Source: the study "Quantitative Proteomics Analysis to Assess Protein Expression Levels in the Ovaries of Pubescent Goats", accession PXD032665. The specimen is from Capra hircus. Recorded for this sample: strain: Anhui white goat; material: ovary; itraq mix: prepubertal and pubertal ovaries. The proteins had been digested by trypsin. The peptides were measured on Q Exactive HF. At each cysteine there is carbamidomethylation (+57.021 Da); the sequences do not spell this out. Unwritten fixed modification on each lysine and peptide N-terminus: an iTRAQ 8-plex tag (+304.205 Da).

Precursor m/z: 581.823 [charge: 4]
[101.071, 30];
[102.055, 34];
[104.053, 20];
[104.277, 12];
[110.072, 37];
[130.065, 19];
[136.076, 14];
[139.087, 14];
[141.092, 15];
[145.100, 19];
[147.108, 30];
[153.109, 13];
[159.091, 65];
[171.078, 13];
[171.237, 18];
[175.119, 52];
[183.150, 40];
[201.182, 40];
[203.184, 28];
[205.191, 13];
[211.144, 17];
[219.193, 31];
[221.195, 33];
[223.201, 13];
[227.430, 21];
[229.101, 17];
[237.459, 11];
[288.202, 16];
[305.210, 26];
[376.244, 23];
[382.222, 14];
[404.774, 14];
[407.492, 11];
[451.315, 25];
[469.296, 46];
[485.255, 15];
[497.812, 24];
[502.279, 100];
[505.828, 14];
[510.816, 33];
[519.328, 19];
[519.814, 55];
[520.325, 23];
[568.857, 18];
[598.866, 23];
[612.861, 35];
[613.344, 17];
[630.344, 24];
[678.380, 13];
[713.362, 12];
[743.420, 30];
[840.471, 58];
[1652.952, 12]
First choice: AKETWMEPLQPMVR - confident
Elemental formula: C90[13C]14H170N26[15N]2O27S2; Theoretical neutral mass: 2323.2642 Da; Share of listed intensity explained: 55%; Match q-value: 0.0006; Protein's organism: Capra hircus; Precursor neutral mass: 2323.263 Da
Matched peaks: 175.12 -> y1 +R; 502.28 -> y4 +PMV; 630.34 -> y5 +Q; 743.42 -> y6 +L; 840.47 -> y7 +P; 485.26 -> y8++ +E; 376.24 -> b1 +A; 404.77 -> b2++ +K; 469.30 -> b3++ +E; 519.81 -> b4++ +T; 612.86 -> b5++ +W; 678.38 -> b6++ +M; 510.82 -> b4-H2O++; 183.15 -> internal PL-CO; 211.14 -> internal PL; 229.10 -> internal PM; 101.07 -> imm. Q; 102.06 -> imm. E; 104.05 -> imm. M; 159.09 -> imm. W; 305.21 -> intact tag